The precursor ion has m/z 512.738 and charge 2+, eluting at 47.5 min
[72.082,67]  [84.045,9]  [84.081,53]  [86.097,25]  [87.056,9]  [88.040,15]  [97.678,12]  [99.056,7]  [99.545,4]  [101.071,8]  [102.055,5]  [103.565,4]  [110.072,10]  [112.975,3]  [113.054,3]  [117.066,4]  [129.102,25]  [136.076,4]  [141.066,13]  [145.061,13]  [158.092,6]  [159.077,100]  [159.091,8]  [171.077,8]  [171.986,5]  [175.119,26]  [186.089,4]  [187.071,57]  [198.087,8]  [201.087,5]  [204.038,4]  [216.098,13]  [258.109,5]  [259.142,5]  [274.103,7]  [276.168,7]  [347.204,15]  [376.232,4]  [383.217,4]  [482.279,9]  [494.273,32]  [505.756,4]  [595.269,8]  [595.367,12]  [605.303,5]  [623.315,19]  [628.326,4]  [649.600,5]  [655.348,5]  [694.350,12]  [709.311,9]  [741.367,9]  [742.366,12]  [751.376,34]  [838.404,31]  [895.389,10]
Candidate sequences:
1) DASGAEFATR: firm
Modifications: none | Calculated mass: 1023.4621 Da | Explained intensity: 54% | From protein: 40S ribosomal protein S4 (LtaPh_1311141, A0A640KBM0) | Protein positions: 209-218 | Taxon: Leishmania tarentolae | Measured neutral mass: 1023.461 Da | Stretches of unproven order: D1-A2
Peak identities: {"immonium E-H2O": 84.045, "a1": 88.040, "immonium E": 102.055, "SG-CO internal": 117.066, "SG internal": 145.061, "y1-NH3": 158.092, "a2": 159.077, "y1": 175.119, "b2": 187.071, "ASG-H2O internal": 198.087, "AE internal": 201.087, "ASG internal": 216.098, "GAE internal": 258.109, "y2-NH3": 259.142, "b3": 274.103, "y2": 276.168, "y3": 347.204, "y4": 494.273, "y5-H2O": 605.303, "y5": 623.315, "y6": 694.350, "y7": 751.376, "y8": 838.404}

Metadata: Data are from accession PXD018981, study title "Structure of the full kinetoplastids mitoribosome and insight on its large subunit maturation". Species in the dataset: Leishmania tarentolae and Trypanosoma cruzi cruzi. Proteins were subjected to digestion with trypsin. Measured on Q Exactive (HCD).